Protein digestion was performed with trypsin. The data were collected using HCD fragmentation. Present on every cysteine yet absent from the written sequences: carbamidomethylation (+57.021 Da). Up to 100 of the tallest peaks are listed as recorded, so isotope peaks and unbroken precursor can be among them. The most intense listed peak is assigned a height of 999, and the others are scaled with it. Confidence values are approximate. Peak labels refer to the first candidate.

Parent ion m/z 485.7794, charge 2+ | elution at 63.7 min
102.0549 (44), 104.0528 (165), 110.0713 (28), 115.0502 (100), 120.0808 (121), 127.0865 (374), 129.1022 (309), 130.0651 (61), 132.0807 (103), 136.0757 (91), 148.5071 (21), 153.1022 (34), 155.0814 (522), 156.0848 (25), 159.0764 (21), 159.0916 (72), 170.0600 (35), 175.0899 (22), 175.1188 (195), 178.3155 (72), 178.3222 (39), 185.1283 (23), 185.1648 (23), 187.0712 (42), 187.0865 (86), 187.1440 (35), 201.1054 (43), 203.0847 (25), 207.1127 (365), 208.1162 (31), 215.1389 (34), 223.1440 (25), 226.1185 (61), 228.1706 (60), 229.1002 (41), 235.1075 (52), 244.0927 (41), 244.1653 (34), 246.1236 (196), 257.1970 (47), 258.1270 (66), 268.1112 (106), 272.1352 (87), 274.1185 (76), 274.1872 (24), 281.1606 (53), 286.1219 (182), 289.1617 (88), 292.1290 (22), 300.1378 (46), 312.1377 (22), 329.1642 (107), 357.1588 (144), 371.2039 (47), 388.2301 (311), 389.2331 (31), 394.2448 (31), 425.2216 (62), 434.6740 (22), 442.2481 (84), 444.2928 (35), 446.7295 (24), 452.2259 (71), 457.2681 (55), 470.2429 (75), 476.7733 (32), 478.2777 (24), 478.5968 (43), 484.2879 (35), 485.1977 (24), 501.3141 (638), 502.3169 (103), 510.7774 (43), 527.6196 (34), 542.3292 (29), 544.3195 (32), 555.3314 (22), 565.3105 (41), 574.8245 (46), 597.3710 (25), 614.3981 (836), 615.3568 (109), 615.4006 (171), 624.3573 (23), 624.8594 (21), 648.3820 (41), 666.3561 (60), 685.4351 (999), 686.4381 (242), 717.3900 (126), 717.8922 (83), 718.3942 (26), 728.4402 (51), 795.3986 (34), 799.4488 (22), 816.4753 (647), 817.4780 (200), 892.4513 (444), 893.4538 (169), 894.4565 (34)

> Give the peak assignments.
y1 +R (175.1188); y2 +N (289.1617); y3 +V (388.2301); y4 +L (501.3141); y5 +L (614.3981); y6 +A (685.4351); y7 +M (816.4753); y8++ +P (457.2681); b2 +GP (155.0814); b3 +M (286.1219); b4 +A (357.1588); b5 +L (470.2429); y2-NH3 (272.1352); y3-NH3 (371.2039); y5-NH3 (597.3710); y7-NH3 (799.4488); b3-H2O (268.1112); b6-H2O (565.3105); a2 (127.0865); a3 (258.1270); a4 (329.1642); a5 (442.2481); parent-H2O++ (476.7733); int(MA-CO) (175.0899); int(AL) (185.1283); int(PM-CO) (201.1054); int(MA) (203.0847); int(PM) (229.1002); int(PMA) (300.1378); immonium M (104.0528); b2 M+1 (156.0848); y3 M+1 (389.2331); y4 M+1 (502.3169); y5 M+1 (615.4006); y6 M+1 (686.4381); y7 M+1 (817.4780)

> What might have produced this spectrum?
GPMALLVNR (confidence 99%)

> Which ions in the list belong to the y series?
y1, y2, y3, y4, y5, y6, y7 and y8.